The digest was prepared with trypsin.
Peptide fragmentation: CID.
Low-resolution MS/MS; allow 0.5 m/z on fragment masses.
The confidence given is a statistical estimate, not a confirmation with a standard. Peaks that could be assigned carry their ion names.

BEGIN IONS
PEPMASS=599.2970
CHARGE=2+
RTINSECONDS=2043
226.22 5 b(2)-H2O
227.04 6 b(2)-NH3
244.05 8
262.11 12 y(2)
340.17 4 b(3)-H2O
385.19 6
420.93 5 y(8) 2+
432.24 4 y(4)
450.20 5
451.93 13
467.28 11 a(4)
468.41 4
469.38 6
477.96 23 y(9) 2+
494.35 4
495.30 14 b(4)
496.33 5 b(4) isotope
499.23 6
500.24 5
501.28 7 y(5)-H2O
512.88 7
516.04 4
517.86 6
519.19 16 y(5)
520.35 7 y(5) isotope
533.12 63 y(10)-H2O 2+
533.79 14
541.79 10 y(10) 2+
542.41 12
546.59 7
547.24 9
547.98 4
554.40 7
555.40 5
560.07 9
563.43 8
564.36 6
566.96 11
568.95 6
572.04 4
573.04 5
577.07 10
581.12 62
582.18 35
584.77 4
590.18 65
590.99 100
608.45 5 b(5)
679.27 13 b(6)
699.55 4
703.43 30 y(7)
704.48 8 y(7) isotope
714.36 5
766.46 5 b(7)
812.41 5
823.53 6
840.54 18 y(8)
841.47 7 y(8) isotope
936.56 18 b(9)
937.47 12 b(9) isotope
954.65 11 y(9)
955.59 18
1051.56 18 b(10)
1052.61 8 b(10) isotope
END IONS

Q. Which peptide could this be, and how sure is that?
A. DQNHIASGIDK (0.99)